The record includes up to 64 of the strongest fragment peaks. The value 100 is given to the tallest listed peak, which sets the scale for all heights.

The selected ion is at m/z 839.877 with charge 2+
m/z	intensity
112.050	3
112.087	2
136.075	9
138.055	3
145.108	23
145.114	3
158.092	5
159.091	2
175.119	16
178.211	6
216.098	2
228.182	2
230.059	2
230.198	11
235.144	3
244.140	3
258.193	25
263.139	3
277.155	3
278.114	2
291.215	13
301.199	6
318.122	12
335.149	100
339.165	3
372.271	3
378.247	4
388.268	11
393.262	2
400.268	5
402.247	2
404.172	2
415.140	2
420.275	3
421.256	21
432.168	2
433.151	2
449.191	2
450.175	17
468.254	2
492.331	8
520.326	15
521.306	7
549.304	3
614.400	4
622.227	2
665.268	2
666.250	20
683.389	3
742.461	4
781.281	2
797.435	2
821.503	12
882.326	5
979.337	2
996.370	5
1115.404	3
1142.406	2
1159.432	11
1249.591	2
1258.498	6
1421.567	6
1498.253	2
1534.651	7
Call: [+144.1021]-LYVYNTDTDN[+0.9840]C[+57.0215]R
Reliability: near certain
Not ruled out: none found
Formula: C68[13C]3H107N18[15N]O26S
Calculated mass: 1677.7426 Da
Source protein: Golgi reassembly-stacking protein 2 (Gorasp2, Q99JX3)
Position in protein: 163-174
Precursor neutral mass: 1677.739 Da
Ion assignments:
175.12 y1
335.15 y2
450.18 y3
666.25 y5
781.28 y6
882.33 y7
996.37 y8
1159.43 y9
1258.50 y10
1421.57 y11
258.19 b1
421.26 b2
520.33 b3
683.39 b4
797.44 b5
158.09 y1-17
318.12 y2-17
432.17 y3-18
433.15 y3-17
979.34 y8-17
1142.41 y9-17
230.20 a1
393.26 a2
492.33 a3
216.10 NT internal
235.14 YV-28 internal
263.14 YV internal
278.11 YN internal
112.09 Imm-R-17
136.08 Imm-Y
145.11 tag ion

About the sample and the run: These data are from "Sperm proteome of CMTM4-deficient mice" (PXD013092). The material is from Mus musculus. Experimental condition: material: sperm; itraq mix: Cmtm4 knockout and wild type. The digesting enzyme was trypsin. Analysis was carried out on Q Exactive.